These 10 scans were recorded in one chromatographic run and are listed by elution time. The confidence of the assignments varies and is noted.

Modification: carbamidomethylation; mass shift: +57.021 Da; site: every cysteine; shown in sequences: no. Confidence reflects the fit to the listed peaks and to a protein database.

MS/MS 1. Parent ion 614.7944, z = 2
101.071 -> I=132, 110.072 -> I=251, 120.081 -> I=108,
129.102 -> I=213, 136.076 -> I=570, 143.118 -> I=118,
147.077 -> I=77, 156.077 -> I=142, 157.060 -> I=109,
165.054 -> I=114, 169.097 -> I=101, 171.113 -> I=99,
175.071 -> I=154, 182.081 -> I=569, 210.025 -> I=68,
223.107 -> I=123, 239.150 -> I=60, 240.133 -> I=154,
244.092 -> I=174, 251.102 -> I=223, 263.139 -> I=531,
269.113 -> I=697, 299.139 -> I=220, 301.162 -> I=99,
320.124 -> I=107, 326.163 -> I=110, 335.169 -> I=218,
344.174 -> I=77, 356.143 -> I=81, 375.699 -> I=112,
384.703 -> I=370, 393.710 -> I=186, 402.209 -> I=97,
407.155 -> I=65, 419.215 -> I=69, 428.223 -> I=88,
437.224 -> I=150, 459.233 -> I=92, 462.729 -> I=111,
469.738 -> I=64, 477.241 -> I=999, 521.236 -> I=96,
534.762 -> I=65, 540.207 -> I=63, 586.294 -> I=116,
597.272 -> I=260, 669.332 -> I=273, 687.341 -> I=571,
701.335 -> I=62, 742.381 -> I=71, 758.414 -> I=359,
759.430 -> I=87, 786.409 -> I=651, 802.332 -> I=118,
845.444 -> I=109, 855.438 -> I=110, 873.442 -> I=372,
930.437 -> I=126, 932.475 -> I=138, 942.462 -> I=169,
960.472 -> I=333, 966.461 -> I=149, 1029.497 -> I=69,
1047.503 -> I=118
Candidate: SR[+14.0157]GSPSTVSSSY
How sure: likely, 80%
Labelled peaks:
  136.076 Y immonium
  147.077 internal SS-CO
  157.060 internal SS-H2O
  175.071 internal SS
  182.081 y1
  251.102 y2-H2O
  269.113 y2
  335.169 b7-H2O 2+
  344.174 b7 2+
  356.143 y3
  384.703 b8-H2O 2+
  393.710 b8 2+
  402.209 b4
  428.223 b9-H2O 2+
  437.224 b9 2+
  586.294 b6
  669.332 b7-H2O
  687.341 b7
  758.414 a8
  786.409 b8
  845.444 a9
  855.438 b9-H2O
  873.442 b9
  932.475 a10
  942.462 b10-H2O
  960.472 b10
  1029.497 b11-H2O
  1047.503 b11

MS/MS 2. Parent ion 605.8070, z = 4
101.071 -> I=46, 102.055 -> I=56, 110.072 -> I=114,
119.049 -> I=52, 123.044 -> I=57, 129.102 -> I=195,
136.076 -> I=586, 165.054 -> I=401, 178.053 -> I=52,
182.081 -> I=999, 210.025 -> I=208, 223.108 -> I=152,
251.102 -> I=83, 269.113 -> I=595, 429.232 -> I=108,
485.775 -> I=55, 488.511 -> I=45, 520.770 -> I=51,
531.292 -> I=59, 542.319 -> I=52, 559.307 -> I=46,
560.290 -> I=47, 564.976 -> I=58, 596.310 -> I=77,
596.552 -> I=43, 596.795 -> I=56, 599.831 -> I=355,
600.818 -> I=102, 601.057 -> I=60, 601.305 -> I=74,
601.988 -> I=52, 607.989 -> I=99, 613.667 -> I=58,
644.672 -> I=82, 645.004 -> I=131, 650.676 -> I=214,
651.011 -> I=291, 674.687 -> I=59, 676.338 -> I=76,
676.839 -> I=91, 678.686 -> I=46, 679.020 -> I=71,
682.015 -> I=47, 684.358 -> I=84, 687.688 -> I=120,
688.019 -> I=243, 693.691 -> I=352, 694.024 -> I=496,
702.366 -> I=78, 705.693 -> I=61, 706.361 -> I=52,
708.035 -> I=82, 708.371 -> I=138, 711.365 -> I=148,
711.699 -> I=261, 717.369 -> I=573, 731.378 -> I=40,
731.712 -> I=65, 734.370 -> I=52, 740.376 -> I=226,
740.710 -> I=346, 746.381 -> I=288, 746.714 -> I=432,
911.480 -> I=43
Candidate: RTVATGRDIIDKQHTEQEASY with an M+2 precursor
How sure: near certain, 99%
Modifications: none; Molecular formula: C101H164N32O37; Share of listed intensity explained: 57%; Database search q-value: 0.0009; Protein: Unconventional myosin-Id (MYO1D, O94832); Protein positions: 318-338
Labelled peaks:
  101.071 Q immonium
  102.055 E immonium
  110.072 H immonium
  136.076 Y immonium
  182.081 y1
  251.102 y2-H2O
  269.113 y2
  429.232 b8 2+
  485.775 b9 2+
  531.292 b14 3+
  542.319 b10 2+
  564.976 b15 3+
  599.831 b11 2+
  607.989 b16 3+
  650.676 b17 3+
  651.011 b17 3+ isotope
  693.691 b18 3+
  694.024 b18 3+ isotope
  717.369 b19 3+
  746.381 b20 3+
  746.714 b20 3+ isotope
  911.480 b16 2+

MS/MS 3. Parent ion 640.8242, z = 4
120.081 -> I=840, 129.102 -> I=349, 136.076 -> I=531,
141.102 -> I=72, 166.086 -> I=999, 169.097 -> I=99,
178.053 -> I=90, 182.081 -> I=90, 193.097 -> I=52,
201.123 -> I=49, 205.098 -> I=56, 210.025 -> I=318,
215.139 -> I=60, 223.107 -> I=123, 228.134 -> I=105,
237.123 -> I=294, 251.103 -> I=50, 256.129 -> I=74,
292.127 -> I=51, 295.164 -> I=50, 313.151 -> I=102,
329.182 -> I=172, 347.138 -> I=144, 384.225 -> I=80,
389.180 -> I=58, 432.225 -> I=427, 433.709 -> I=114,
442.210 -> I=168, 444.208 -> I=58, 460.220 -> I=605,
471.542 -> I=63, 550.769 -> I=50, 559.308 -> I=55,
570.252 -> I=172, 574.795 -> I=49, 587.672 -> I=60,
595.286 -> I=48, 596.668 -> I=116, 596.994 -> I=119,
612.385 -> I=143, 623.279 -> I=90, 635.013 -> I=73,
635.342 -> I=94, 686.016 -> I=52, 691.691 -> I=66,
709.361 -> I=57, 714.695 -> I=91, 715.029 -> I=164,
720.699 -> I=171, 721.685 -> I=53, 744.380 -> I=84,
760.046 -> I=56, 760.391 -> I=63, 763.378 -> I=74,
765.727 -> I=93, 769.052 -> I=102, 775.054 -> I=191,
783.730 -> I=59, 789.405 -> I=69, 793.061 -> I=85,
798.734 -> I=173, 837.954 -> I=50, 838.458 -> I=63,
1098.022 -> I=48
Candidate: KAEDEKQRDKVSSKNSLESYAF with an M+1 precursor
How sure: very likely, 90%
Modifications: none; Molecular formula: C109H175N31O40; Share of listed intensity explained: 38%; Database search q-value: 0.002; Protein: Heat shock cognate 71 kDa protein (HSPA8, P11142); Protein positions: 526-547
Labelled peaks:
  120.081 F immonium
  136.076 Y immonium
  166.086 y1
  237.123 y2
  329.182 b3
  444.208 b4
  550.769 b9 2+
  691.691 b18 3+
  720.699 b19 3+
  775.054 b20 3+
  798.734 b21 3+

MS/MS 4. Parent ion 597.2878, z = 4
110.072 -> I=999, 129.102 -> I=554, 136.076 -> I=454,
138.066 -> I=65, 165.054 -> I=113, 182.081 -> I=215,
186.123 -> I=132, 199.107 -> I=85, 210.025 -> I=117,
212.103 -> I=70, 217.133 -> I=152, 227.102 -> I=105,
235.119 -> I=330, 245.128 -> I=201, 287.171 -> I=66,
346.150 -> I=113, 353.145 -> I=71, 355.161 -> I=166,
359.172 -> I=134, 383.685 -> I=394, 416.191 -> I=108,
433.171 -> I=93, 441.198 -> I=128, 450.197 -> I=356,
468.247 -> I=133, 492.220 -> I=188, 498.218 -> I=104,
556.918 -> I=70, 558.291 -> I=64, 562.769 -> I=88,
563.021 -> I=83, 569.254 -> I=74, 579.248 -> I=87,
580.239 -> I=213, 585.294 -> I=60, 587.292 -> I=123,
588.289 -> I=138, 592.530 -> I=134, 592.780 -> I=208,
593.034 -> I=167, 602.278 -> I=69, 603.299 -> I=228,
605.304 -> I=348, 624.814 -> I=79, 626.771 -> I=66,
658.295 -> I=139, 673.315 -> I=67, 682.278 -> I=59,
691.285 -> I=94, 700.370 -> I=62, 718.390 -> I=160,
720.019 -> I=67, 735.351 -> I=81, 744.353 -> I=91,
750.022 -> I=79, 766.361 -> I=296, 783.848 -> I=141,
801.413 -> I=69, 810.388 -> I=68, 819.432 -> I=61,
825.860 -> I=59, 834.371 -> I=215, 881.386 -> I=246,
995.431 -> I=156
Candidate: HPEQLITGKEDAANN[+0.9840]YARGHY with an M+1 precursor
How sure: very likely, 90%
Modifications: deamidation on N15; Molecular formula: C103H153N31O35; Share of listed intensity explained: 70%
Labelled peaks:
  110.072 H immonium
  136.076 Y immonium
  182.081 y1
  186.123 internal GK
  199.107 internal PE-CO
  227.102 internal PE
  235.119 b2
  287.171 internal TGK
  346.150 b3-H2O
  355.161 internal PEQ
  383.685 y6 2+
  441.198 y7 2+
  468.247 internal PEQL
  492.220 b4
  498.218 y8 2+
  558.291 b10-H2O 2+
  562.769 y20 4+
  563.021 y20 4+ isotope
  569.254 y10 2+
  587.292 b5-H2O
  592.530 precursor-H2O 4+
  592.780 precursor-NH3 4+
  593.034 precursor-NH3 4+ isotope
  603.299 y5
  605.304 b5
  624.814 b11 2+
  626.771 y11 2+
  691.285 y12 2+
  700.370 b6-H2O
  718.390 b6
  735.351 b20 3+
  744.353 b14-NH3 2+
  750.022 y20 3+
  766.361 y6
  783.848 y14 2+
  810.388 b15 2+
  819.432 b7
  825.860 y15-NH3 2+
  834.371 y15 2+
  881.386 y7
  995.431 y8

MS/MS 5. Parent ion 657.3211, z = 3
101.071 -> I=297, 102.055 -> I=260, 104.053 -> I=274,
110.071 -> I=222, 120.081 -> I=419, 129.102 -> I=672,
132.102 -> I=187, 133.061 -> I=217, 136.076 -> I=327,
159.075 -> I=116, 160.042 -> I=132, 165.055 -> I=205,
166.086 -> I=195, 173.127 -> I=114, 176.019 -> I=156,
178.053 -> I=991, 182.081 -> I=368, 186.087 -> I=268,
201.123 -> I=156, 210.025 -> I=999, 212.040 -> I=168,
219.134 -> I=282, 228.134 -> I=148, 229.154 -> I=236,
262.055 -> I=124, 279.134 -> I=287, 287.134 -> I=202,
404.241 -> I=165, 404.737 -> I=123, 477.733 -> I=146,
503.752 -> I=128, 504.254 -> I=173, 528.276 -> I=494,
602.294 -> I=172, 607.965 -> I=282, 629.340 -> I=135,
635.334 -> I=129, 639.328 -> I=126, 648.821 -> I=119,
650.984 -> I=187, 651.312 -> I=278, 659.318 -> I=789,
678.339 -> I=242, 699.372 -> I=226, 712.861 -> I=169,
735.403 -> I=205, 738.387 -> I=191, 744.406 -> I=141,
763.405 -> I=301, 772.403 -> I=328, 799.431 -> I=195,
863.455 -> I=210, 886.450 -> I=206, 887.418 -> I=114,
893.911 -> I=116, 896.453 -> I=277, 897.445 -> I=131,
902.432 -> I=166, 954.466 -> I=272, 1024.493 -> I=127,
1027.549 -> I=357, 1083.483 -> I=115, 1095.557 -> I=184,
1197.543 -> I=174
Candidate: REIEMINESEKRSSNF with an M+1 precursor
How sure: very likely, 90%
Modifications: none; Molecular formula: C81H133N25O30S; Share of listed intensity explained: 29%; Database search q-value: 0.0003; Protein: Phosphatidylinositol 3-kinase catalytic subunit type 3 (PIK3C3, Q8NEB9); Protein positions: 199-214
Labelled peaks:
  102.055 E immonium
  104.053 M immonium
  120.081 F immonium
  166.086 y1
  477.733 y8 2+
  528.276 b4
  650.984 precursor-H2O 3+
  651.312 precursor-NH3 3+
  659.318 b5
  738.387 y6
  744.406 a6
  772.403 b6
  886.450 b7
  893.911 b15-NH3 2+
  902.432 b15 2+
  954.466 y8
  1197.543 y10

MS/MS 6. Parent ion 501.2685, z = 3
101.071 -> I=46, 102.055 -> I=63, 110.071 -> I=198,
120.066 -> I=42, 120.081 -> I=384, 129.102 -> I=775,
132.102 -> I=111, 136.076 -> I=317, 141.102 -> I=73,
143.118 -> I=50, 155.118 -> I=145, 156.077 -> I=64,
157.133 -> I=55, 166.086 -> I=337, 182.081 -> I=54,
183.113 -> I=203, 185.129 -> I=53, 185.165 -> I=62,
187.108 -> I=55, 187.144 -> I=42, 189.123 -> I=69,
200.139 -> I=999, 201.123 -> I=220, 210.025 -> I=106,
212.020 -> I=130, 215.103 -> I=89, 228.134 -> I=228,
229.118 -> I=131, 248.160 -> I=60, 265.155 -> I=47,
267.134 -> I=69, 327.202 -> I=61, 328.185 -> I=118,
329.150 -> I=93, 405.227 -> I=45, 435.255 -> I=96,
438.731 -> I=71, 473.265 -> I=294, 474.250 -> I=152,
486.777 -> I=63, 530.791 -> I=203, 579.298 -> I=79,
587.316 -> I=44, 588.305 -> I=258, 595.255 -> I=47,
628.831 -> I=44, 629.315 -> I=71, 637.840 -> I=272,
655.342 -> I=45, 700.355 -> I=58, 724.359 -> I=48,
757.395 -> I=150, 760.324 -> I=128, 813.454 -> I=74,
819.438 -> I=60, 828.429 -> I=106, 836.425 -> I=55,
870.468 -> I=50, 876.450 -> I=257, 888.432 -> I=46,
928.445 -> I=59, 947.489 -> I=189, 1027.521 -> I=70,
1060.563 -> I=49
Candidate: NLVDLAGSERQAKT
How sure: near certain, 99%
Modifications: none; Molecular formula: C62H108N20O23; Share of listed intensity explained: 37%; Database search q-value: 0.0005; Protein: Kinesin-like protein KIF3B (KIF3B, O15066); Protein positions: 242-255
Labelled peaks:
  101.071 Q immonium
  102.055 y1-H2O
  120.066 y1
  200.139 a2
  228.134 b2
  248.160 y2
  327.202 b3
  328.185 internal LVD
  438.731 y8 2+
  474.250 y9 2+
  530.791 y10 2+
  579.298 y11-H2O 2+
  588.305 y11 2+
  628.831 y12-H2O 2+
  637.840 y12 2+
  819.438 y7
  876.450 y8
  947.489 y9
  1060.563 y10

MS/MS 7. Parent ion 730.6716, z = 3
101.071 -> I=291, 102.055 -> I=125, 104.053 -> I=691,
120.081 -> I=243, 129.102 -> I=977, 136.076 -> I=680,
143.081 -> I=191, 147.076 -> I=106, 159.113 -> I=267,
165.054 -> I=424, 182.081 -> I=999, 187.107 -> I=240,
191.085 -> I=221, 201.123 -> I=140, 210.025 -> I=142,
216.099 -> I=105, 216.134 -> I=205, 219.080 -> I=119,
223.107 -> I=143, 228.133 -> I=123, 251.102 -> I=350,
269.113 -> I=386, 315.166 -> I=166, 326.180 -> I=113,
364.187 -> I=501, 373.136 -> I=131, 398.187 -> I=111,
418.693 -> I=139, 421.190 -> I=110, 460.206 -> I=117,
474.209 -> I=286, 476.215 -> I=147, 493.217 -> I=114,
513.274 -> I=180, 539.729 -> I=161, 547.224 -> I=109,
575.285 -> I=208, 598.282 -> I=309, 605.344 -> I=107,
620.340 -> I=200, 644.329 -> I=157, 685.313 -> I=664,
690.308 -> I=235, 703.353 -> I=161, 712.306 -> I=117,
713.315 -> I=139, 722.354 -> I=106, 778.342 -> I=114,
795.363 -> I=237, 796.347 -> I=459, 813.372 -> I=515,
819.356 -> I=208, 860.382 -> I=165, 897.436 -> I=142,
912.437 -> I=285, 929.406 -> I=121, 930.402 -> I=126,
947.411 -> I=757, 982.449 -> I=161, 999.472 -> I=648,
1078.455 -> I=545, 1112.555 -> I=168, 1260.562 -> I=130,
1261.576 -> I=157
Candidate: SMKEVDEQMLSVQSKNSSY
How sure: near certain, 99%
Modifications: none; Molecular formula: C90H148N24O35S2; Share of listed intensity explained: 70%; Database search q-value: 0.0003; Protein: Tubulin beta-4A chain (TUBB4A, P04350); Protein positions: 322-340
Labelled peaks:
  101.071 Q immonium
  102.055 E immonium
  104.053 M immonium
  136.076 Y immonium
  159.113 internal SV-CO
  182.081 y1
  187.107 internal SV
  191.085 a2
  201.123 internal LS
  216.099 internal QS
  216.134 internal SK
  219.080 b2
  228.133 internal VQ
  251.102 y2-H2O
  269.113 y2
  315.166 internal SVQ
  373.136 internal DEQ
  398.187 y7-H2O 2+
  474.209 b8 2+
  476.215 b4
  539.729 b9 2+
  575.285 b5
  598.282 y5
  685.313 y6
  690.308 b6
  795.363 y7-H2O
  796.347 y7-NH3
  813.372 y7
  819.356 b7
  912.437 y8
  929.406 b8-H2O
  930.402 b8-H2O isotope
  947.411 b8
  982.449 y9-NH3
  999.472 y9
  1078.455 b9
  1112.555 y10
  1260.562 b11-H2O
  1261.576 b11-H2O isotope

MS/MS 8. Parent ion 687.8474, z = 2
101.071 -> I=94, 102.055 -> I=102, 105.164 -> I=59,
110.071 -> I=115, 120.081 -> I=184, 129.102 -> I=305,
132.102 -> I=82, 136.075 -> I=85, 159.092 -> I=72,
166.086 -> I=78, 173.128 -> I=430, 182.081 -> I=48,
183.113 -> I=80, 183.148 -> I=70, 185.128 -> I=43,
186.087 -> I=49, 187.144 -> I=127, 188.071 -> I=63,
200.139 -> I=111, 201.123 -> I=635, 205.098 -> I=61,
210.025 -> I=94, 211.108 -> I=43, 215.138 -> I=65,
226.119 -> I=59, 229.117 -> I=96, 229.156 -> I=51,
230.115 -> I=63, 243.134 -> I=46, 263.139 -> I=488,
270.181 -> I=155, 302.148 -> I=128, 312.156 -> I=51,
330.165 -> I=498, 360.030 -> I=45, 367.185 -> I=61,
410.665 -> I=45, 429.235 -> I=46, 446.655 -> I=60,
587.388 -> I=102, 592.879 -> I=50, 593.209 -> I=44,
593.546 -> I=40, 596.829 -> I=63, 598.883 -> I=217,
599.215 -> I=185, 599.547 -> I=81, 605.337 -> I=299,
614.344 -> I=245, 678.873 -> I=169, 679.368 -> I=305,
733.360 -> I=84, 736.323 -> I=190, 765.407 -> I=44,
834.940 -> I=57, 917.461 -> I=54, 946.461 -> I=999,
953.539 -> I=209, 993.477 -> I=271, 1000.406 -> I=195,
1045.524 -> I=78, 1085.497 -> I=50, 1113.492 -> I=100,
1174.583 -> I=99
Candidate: SIEVPIPRDGEY
How sure: very likely, 90%
Modifications: none; Molecular formula: C61H95N15O21; Share of listed intensity explained: 36%; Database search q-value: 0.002; Protein: Contactin-1 (CNTN1, Q12860); Protein positions: 961-972
Labelled peaks:
  102.055 E immonium
  136.075 Y immonium
  173.128 a2
  182.081 y1
  183.113 b2-H2O
  201.123 b2
  312.156 b3-H2O
  330.165 b3
  429.235 b4
  736.323 y6
  946.461 y8
  1045.524 y9
  1174.583 y10

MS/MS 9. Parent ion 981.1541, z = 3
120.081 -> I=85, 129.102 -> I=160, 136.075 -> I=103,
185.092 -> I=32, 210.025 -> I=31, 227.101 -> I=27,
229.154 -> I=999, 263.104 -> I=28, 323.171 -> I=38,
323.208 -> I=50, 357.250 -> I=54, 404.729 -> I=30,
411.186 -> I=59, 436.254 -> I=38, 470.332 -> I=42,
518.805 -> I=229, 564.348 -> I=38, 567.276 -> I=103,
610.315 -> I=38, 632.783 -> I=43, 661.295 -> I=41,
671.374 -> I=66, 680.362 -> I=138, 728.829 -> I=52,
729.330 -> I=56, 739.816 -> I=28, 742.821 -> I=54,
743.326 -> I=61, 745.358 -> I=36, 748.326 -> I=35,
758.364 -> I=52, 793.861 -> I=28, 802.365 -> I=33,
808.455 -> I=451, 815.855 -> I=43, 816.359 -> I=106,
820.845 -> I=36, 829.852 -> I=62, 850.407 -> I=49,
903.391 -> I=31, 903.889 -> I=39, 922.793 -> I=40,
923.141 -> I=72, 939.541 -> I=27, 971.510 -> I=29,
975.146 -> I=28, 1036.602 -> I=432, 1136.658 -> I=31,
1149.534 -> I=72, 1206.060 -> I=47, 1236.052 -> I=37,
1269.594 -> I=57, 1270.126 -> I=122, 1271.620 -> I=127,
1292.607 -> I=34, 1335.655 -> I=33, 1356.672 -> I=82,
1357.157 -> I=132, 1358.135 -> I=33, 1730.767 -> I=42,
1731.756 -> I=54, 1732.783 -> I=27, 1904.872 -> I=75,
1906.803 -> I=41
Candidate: SSPPQIKDEPEDDGYFVPPKEDIKPL with an M+1 precursor
How sure: very likely, 90%
Modifications: none; Molecular formula: C133H202N30O45; Share of listed intensity explained: 56%; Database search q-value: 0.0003; Protein: DNA topoisomerase 1 (TOP1, P11387); Protein positions: 111-136
Labelled peaks:
  120.081 F immonium
  136.075 Y immonium
  185.092 internal SP
  227.101 internal EP
  229.154 y2
  323.171 internal PPQ
  323.208 internal PPK
  357.250 y3
  436.254 internal PPQI
  470.332 y4
  518.805 y9 2+
  564.348 internal PPQIK
  567.276 internal PPKED
  610.315 b6
  680.362 internal PPKEDI
  739.816 b14-NH3 2+
  748.326 b14 2+
  820.845 b15-H2O 2+
  829.852 b15 2+
  903.391 b16 2+
  903.889 b16 2+ isotope
  922.793 y24 3+
  939.541 y8
  975.146 precursor-NH3 3+
  1036.602 y9
  1236.052 b22 2+
  1292.607 b23 2+
  1356.672 b24 2+
  1904.872 b17

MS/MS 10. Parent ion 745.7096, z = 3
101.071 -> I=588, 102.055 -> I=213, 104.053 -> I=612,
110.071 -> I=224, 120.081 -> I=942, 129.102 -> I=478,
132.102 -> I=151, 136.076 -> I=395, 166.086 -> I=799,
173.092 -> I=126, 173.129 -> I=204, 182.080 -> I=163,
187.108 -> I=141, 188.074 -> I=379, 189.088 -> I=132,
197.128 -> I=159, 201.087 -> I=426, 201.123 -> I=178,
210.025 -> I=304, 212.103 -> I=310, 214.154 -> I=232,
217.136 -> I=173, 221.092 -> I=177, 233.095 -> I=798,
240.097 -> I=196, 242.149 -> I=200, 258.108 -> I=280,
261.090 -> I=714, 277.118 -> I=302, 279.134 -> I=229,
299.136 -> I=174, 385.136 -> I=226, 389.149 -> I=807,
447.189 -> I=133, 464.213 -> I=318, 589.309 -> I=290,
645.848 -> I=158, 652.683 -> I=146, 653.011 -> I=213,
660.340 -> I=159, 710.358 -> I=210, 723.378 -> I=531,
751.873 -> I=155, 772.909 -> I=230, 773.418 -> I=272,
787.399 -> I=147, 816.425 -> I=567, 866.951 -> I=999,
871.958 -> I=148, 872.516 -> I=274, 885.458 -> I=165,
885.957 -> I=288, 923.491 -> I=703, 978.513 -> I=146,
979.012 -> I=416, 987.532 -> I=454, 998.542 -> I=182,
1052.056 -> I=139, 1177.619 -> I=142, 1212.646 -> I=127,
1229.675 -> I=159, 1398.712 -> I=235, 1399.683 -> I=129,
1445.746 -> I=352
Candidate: MEQLTSVSEELDVRKEEVL with an M+1 precursor
How sure: near certain, 99%
Modifications: none; Molecular formula: C94H160N24O36S; Share of listed intensity explained: 52%; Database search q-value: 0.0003; Protein: Unconventional myosin-Va (MYO5A, Q9Y4I1); Protein positions: 1249-1267
Labelled peaks:
  101.071 Q immonium
  102.055 E immonium
  104.053 M immonium
  132.102 y1
  187.108 internal SV
  189.088 internal TS
  214.154 internal QL-CO
  233.095 a2
  240.097 internal EQ-H2O
  242.149 internal QL
  258.108 internal EQ
  261.090 b2
  389.149 b3
  723.378 y12 2+
  772.909 y13 2+
  773.418 y13 2+ isotope
  816.425 y14 2+
  866.951 y15 2+
  872.516 y7
  923.491 y16 2+
  978.513 y17-H2O 2+
  979.012 y17-NH3 2+
  987.532 y8
  1052.056 y18 2+
  1212.646 y10-NH3
  1229.675 y10
  1445.746 y12

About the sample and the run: The sample was obtained from Homo sapiens. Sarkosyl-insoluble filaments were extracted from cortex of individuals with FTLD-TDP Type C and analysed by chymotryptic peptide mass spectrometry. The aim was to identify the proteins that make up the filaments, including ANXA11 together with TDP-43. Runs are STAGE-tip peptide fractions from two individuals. Sample conditions: material: prefrontal cortex, sarkosyl-insoluble filament extract; clinical group: FTLD-TDP type C; extract: sarkosyl-insoluble, chymotrypsin digest; fraction: 2. For digestion, chymotrypsin was used. Precursors were fragmented using HCD; instrument: Q Exactive Plus.